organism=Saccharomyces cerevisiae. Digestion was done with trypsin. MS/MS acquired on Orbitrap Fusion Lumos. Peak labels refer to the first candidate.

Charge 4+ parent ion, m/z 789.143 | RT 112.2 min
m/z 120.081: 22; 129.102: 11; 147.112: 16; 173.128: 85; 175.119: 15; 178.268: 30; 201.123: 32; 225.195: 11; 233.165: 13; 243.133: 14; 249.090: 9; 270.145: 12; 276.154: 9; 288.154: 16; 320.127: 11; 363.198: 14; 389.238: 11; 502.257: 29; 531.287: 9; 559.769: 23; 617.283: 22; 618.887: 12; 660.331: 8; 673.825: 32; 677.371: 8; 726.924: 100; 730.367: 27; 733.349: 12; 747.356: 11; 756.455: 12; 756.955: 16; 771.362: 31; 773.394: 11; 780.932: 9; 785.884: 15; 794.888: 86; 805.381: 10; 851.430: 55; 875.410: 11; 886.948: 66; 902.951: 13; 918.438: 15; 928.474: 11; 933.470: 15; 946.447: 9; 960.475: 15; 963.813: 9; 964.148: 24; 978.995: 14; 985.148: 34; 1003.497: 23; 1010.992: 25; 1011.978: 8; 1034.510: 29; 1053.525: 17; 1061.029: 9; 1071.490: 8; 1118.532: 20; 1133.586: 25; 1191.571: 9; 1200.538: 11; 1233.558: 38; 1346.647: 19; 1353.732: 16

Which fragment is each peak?
147.112 (y1), 276.154 (y2), 389.238 (y3), 1003.497 (y8), 502.257 (y8++), 1118.532 (y9), 559.769 (y9++), 1233.558 (y10), 617.283 (y10++), 1346.647 (y11), 673.825 (y11++), 730.367 (y12++), 794.888 (y13++), 851.430 (y14++), 886.948 (y15++), 1010.992 (y17++), 1191.571 (y20++), 918.438 (y23+++), 985.148 (y25+++), 201.123 (b2), 288.154 (b3), 1034.510 (b9), 1133.586 (b10), 129.102 (y1-H2O), 785.884 (y13-H2O++), 978.995 (y17-CH4SO++), 270.145 (b3-H2O), 173.128 (a2), 243.133 (internal-IE), 249.090 (internal-TM[+15.9949]), 320.127 (internal-TM[+15.9949]A), 120.081 (imm(F))

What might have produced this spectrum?
SLSINEKDFVTM[+15.9949]AIEIIN[+0.9840]DIRDDDIEK, 99%

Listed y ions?
y1, y2, y3, y8, y9, y10, y11, y12, y13, y14, y15, y17, y20, y23 and y25.

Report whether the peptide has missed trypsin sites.
missed=2; after K7 and R21.

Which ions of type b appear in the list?
b2, b3, b9 and b10.

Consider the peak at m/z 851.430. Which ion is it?
m/z 851.430 is y14++: the last 14 residues (IEIINDIRDDDIEK), charge 2+.